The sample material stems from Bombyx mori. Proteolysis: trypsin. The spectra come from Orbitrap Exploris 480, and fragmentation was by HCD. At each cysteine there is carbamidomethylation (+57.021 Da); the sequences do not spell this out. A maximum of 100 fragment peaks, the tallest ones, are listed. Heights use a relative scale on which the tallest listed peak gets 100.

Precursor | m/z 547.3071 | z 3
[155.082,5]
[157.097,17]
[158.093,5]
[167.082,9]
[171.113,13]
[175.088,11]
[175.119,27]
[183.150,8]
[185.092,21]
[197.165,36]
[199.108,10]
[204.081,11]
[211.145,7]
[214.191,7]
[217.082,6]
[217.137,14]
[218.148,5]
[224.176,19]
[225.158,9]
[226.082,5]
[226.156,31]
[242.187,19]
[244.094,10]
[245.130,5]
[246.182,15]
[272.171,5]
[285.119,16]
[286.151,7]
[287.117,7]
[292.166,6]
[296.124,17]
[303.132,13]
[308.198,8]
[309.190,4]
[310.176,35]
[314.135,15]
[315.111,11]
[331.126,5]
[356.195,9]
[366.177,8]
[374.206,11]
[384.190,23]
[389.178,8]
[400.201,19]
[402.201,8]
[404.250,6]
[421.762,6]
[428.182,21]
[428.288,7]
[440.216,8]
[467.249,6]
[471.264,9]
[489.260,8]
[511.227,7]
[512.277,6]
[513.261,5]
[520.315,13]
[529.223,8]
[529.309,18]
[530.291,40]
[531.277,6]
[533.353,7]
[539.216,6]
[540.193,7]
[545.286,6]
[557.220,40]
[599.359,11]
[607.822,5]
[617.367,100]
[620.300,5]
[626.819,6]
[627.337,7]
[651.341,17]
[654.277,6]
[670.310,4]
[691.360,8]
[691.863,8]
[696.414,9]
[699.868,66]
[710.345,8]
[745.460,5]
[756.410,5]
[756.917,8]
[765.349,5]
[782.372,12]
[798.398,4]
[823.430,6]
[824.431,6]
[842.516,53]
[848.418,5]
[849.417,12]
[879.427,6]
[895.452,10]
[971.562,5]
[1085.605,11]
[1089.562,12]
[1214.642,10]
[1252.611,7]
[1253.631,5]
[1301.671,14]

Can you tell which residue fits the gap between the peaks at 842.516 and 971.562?
With a residue mass of 129.043, glutamate (E) matches the gap of 129.046.

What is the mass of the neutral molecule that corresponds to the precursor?
M = (m/z − 1.00728) × 3 = 1638.899 Da.

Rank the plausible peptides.
KLPSENEPKPPLYK
Match confidence: 0.99

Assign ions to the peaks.
214.19 is a2, 224.18 is b2-H2O, 225.16 is b2-NH3, 242.19 is b2, 292.17 is y2-H2O, 296.12 is int. PSE-H2O, 308.20 is int. PPL, 309.19 is y5 2+, 310.18 is y2, 314.14 is int. PSE, 331.13 is int. SEN, 374.21 is int. PLY, 421.76 is y7 2+, 471.26 is int. PPLY, 512.28 is b9 2+, 520.32 is y4, 557.22 is int. PSENE, 607.82 is y10 2+, 617.37 is y5, 651.34 is y11 2+, 654.28 is int. PSENEP, 691.36 is y12-NH3 2+, 691.86 is y12-NH3 2+ isotope, 699.87 is y12 2+, 745.46 is y6, 756.41 is y13 2+, 756.92 is y13 2+ isotope, 798.40 is b7, 842.52 is y7, 895.45 is b8, 971.56 is y8, 1085.61 is y9, 1214.64 is y10, 1301.67 is y11

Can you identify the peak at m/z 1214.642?
m/z 1214.642, ion y10, the last 10 residues (ENEPKPPLYK), charge 1+.

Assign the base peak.
The m/z 617.367 peak is y5, meaning the last 5 residues (PPLYK), charge 1+.